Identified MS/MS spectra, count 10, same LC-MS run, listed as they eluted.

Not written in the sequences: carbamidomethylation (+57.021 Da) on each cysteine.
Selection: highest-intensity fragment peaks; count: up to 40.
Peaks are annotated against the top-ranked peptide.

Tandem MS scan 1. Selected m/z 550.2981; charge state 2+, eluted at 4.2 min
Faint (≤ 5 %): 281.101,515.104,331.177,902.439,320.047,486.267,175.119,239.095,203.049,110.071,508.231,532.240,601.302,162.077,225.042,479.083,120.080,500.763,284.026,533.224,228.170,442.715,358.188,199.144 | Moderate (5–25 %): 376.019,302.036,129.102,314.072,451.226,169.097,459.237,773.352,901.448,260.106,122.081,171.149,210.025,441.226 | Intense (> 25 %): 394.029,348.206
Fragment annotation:
171.15,a2
175.12,y1
199.14,b2
442.72,y8-NH3²⁺
451.23,y8²⁺
500.76,y9²⁺
601.30,y5
773.35,y7
901.45,y8
Proposed peptides:
1. VVKGDNNTPR (90%)
Theoretical neutral mass: 1098.5782 Da

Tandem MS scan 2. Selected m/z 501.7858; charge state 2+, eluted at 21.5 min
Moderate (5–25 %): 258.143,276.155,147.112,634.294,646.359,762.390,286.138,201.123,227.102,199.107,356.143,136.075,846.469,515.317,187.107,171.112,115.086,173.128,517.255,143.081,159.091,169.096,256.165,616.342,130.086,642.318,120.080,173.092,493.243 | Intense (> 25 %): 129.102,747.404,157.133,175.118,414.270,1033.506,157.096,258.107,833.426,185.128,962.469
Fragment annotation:
129.10,a2
130.09,y1-NH3
147.11,y1
157.10,b2
256.17,b3
414.27,y4
515.32,y5
646.36,y6
747.40,y7
846.47,y8
Proposed peptides:
1. GVVTMTPAVK (99%)
Theoretical neutral mass: 1001.5580 Da

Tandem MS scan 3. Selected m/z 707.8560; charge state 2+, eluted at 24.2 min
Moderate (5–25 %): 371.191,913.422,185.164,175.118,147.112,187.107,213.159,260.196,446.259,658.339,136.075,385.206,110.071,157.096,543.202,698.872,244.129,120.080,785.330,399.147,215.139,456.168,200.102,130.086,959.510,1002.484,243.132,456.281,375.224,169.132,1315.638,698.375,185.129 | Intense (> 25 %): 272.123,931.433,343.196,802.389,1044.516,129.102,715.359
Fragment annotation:
129.10,a2
130.09,y1-NH3
147.11,y1
157.10,b2
185.16,int(VI-CO)
213.16,int(VI)
215.14,int(IE-CO)
243.13,int(IE)
244.13,a3
260.20,y2
272.12,b3
343.20,a4
371.19,b4
375.22,y3
385.21,int(GDVI)
399.15,int(PDAD)
446.26,y4
658.34,y6
715.36,y7
802.39,y8
913.42,y9-H2O
931.43,y9
1044.52,y10
1315.64,y13
Proposed peptides:
1. VGDVIESGPDADIK (99%)
Theoretical neutral mass: 1413.6987 Da

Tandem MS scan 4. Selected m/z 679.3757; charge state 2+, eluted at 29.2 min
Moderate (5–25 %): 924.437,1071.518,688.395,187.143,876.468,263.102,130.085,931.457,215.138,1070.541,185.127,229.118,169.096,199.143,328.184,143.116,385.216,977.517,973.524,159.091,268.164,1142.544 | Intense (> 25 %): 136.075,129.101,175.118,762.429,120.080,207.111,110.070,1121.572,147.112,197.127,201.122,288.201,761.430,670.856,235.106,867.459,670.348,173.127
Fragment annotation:
175.12,y1
288.20,y2
385.22,b3
670.35,b6
670.86,prec-NH3²⁺
688.40,y6
973.52,y9
1070.54,b10
1071.52,y10-NH3
Proposed peptides:
1. RLDAVDGTIELR (90%)
Theoretical neutral mass: 1356.7361 Da

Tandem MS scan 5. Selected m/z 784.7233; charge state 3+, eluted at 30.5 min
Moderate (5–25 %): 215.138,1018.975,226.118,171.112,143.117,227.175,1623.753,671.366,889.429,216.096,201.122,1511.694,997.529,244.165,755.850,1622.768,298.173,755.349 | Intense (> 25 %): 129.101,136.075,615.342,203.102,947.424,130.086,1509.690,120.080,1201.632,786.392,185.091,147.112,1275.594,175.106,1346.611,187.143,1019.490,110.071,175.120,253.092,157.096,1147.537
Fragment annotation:
129.10,y1-H2O
130.09,y1-NH3
136.08,Imm-Y
143.12,int(IG-CO)
147.11,y1
171.11,int(IG)
175.11,a2
185.09,b2-H2O
187.14,int(TI-CO)
201.12,int(SI)
203.10,b2
215.14,int(TI)
216.10,int(GAS)
226.12,int(PQ)
298.17,b3-H2O
615.34,y5
755.35,y14²⁺
755.85,y14²⁺ M+1
947.42,y8
1018.98,y20²⁺
1147.54,y10
1275.59,y12
1509.69,y14
1622.77,b17
Proposed peptides:
1. TTIGSGNVIYAGASIGCDPQDKK (90%)
Theoretical neutral mass: 2351.1427 Da

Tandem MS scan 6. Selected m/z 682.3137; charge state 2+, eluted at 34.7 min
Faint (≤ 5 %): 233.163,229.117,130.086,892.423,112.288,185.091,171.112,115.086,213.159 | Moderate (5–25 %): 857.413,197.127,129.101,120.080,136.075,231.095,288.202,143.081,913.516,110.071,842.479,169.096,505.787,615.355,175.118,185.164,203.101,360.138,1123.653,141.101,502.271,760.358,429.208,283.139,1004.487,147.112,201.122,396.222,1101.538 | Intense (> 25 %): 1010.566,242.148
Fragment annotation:
120.08,Imm-F
175.12,y1
203.10,a2
231.10,b2
288.20,y2
360.14,b3
429.21,y7²⁺
760.36,y6
857.41,y7
1004.49,y8
Proposed peptides:
1. TEEFPPMEDIR (99%)
Theoretical neutral mass: 1362.6126 Da
Likely also present: AAVLPANLIQAQR, charge 2, m/z 682.90; its peaks: b2 143.08, b3 242.15, y4 502.27, y5 615.36, y7 842.48, y8 913.52, y9 1010.57, y10 1123.65

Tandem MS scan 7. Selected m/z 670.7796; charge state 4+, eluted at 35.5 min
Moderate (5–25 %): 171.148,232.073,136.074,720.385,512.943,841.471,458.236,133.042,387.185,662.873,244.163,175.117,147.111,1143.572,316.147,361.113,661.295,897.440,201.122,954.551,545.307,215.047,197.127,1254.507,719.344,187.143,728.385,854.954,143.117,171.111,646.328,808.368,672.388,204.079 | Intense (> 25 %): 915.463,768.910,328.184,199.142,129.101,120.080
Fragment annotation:
120.08,Imm-F
133.04,Imm-C(cam)
175.12,y1
204.08,a2
232.07,b2
361.11,b3
661.30,y5
808.37,y6
1254.51,y10
Proposed peptides:
1. ACEACGNSQTPHIMDEAFSFHDR (90%)
Theoretical neutral mass: 2679.0901 Da
Likely also present: SDIALIQIQDPK, charge 2, m/z 670.88; its peaks: y1 147.11, y2 244.16, b3 316.15, b4 387.19, y6 728.39, y7 841.47, y8 954.55

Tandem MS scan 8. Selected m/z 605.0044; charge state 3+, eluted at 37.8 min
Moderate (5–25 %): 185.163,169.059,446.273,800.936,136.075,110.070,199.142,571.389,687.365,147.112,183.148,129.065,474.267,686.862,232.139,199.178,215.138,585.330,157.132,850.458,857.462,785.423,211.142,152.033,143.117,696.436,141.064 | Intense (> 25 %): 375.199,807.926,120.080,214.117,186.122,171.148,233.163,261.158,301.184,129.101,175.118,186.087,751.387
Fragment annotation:
120.08,Imm-F
171.15,a2
175.12,y1
199.14,b2
585.33,y5
686.86,y12²⁺
687.37,y12²⁺ M+1
751.39,y13²⁺
785.42,y7-H2O
807.93,y14²⁺
857.46,y15²⁺
Proposed peptides:
1. VVIENGRLEAFPEIAR (90%)
Theoretical neutral mass: 1811.9894 Da

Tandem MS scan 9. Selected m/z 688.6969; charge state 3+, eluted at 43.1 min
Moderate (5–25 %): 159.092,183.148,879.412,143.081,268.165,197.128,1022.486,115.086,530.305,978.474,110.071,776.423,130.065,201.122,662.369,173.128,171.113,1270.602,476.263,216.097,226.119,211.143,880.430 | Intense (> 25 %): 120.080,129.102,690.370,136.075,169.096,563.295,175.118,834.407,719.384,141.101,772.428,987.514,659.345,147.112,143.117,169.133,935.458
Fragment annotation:
110.07,Imm-H
159.09,Imm-W
175.12,y1
530.31,y5
659.35,y6
772.43,y7
879.41,b8
978.47,b9
987.51,y9
Proposed peptides:
1. QWAHGADLVVSQLEAQGVR (90%)
Theoretical neutral mass: 2063.0548 Da

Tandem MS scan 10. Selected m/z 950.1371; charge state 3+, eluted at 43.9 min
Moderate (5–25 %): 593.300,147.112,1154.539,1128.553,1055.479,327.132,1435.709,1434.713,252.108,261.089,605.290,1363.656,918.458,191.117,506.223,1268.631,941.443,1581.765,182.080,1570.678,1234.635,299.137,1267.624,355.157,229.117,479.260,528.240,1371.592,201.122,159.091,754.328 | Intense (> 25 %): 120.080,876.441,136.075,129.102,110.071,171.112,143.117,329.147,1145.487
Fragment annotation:
110.07,Imm-H
120.08,Imm-F
129.10,y1-H2O
136.08,Imm-Y
143.12,int(GL-CO)
147.11,y1
171.11,int(GL)
201.12,a2
229.12,b2
252.11,int(HN)
479.26,b4
528.24,b9²⁺
593.30,b5
876.44,y8
1055.48,b9
1128.55,y20²⁺
1154.54,b10
1234.64,y11
1267.62,b11
1268.63,b11 M+1
1363.66,y12
1434.71,y13
1435.71,y13 M+1
1581.77,y14
Proposed peptides:
1. EVLHNPSYDVLFAEETKPGLEGFEK (90%)
Theoretical neutral mass: 2847.3967 Da

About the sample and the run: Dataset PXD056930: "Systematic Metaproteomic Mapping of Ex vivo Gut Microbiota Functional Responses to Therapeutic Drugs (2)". The study tests how 312 therapeutic compounds affect the metaproteomes of six ex vivo cultured human gut microbiota, looking at functional redundancy and antimicrobial resistance proteins. This deposit holds two label-free runs from the drug-screen plates. The sample: organism: human gut metagenome; material: feces (ex vivo cultured gut microbiota). The enzyme used for digestion was trypsin. Instrument: Orbitrap Exploris 480; fragmentation: HCD.